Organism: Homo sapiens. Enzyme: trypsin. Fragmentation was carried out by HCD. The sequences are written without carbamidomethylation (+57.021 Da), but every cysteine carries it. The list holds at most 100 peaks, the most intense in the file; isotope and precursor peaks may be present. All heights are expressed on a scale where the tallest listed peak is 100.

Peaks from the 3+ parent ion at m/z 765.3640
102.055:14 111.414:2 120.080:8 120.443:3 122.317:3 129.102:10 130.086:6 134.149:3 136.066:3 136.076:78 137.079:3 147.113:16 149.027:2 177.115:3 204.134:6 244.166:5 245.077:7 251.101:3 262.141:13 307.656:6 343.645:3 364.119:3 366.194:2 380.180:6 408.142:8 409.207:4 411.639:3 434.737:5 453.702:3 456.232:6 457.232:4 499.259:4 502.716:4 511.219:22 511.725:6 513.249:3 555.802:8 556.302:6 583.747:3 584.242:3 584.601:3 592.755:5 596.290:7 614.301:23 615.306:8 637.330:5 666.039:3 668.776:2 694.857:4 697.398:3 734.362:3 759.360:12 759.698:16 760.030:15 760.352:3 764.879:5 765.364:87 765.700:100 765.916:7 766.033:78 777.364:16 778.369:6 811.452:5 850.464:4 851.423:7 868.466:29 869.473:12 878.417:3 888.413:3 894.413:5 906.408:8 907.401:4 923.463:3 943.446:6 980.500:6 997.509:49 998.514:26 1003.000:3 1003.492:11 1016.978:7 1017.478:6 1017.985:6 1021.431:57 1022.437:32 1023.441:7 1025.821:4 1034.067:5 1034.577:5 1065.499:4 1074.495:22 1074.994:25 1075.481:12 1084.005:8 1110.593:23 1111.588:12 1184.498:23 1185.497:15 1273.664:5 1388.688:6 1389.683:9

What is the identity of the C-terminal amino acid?
Lysine, i.e. K.

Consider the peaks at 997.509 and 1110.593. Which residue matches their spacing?
The gap is 113.084, which matches leucine or isoleucine (L/I), residue mass 113.084.

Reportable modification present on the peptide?
Nope.

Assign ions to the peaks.
y1 +K = 147.113; y2 +D = 262.141; y3 +F = 409.207; y6 +FRV = 811.452; y7 +G = 868.466; y7(2+) = 434.737; y8 +E = 997.509; y8(2+) = 499.259; y9 +L = 1110.593; y9(2+) = 555.802; y10 +Y = 1273.664; y10(2+) = 637.330; y11 +D = 1388.688; y11(2+) = 694.857; y12(2+) +E = 759.360; b4 = 456.232; b5 +G = 513.249; b6 +T = 614.301; b6(2+) = 307.656; b7 +Y = 777.364; b8 +E = 906.408; b8(2+) = 453.702; b9 +D = 1021.431; b9(2+) = 511.219; b10 +Y = 1184.498; b10(2+) = 592.755; b16(2+) = 943.446; b17(2+) +F = 1016.978; b18(2+) +D = 1074.495; y1-18 = 129.102; y1-17 = 130.086; y7-18 = 850.464; b6-18 = 596.290; b7-18(2+) = 380.180; b10-18(2+) = 583.747; b10-17(2+) = 584.242; b18-18(2+) = 1065.499; a8 = 878.417; prec(3+) = 765.364; ED internal = 245.077; YED internal = 408.142; imm E = 102.055; imm F = 120.080; imm Y = 136.076; imm Y isotope = 137.079; b4 isotope = 457.232; b9(2+) isotope = 511.725; y9(2+) isotope = 556.302; b6 isotope = 615.306; prec(3+) isotope = 765.700; prec(3+) 2nd isotope = 766.033; b7 isotope = 778.369; y7 isotope = 869.473; y8 isotope = 998.514; b17(2+) isotope = 1017.478; b17(2+) 2nd isotope = 1017.985; b9 isotope = 1022.437; b9 2nd isotope = 1023.441; b18(2+) isotope = 1074.994; y9 isotope = 1111.588; b10 isotope = 1185.497; y11 isotope = 1389.683

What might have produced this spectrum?
NRGQGTYEDYLEGFRVFDK [99%]